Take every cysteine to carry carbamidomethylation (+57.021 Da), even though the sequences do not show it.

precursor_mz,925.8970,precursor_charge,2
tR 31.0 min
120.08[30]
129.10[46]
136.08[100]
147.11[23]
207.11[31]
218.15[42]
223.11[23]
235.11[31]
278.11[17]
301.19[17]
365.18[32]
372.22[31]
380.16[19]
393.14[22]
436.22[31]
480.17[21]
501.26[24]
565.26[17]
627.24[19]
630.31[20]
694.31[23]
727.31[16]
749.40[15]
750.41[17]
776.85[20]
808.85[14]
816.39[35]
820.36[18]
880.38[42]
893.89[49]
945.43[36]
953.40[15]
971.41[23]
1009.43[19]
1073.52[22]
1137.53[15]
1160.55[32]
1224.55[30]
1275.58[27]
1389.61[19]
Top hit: FSYNDSKEWEEAM[+15.9949]AK (very strong, 99%)
PTMs: oxidation on M13; Share of listed intensity explained: 90%; Bonds covered: 11 of 14; Source protein: LIM domain only protein 7 (LMO7, Q8WWI1); Protein positions: 1096-1110; Precursor neutral mass: 1849.779 Da; Order taken from the database: F1-S2, N4-D5, S6-K7
Peak assignments:
  136.08 immonium Y
  893.89 parent-CH4SO++
  129.10 y1-H2O
  218.15 y2
  880.38 y7
  945.43 y8-CH4SO
  816.39 y7-CH4SO
  1160.55 y10-CH4SO
  365.18 y3
  235.11 b2
  207.11 a2
  372.22 y4-CH4SO
  436.22 y4
  1224.55 y10
  120.08 immonium F
  1275.58 y11-CH4SO
  501.26 y5-CH4SO
  147.11 y1
  694.31 y6
  971.41 b8
  1073.52 y9-CH4SO
  393.14 int. YND
  480.17 int. SYND
  630.31 y6-CH4SO
  776.85 y13-CH4SO++
  1009.43 y8
  627.24 b5
  380.16 b3-H2O
  301.19 y3-CH4SO
  565.26 y5
  278.11 int. YN
  727.31 y12++
  953.40 b8-H2O
  808.85 y13++

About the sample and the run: The biological source of the sample is Homo sapiens. The sample: clinical group: histologically normal; time: fetal; material: heart; extract: basic reversed-phase peptide fractionation; method: basic reversed-phase fractionation, LTQ Orbitrap Elite; fraction: 26. The proteins had been digested by trypsin. Fragmentation | HCD.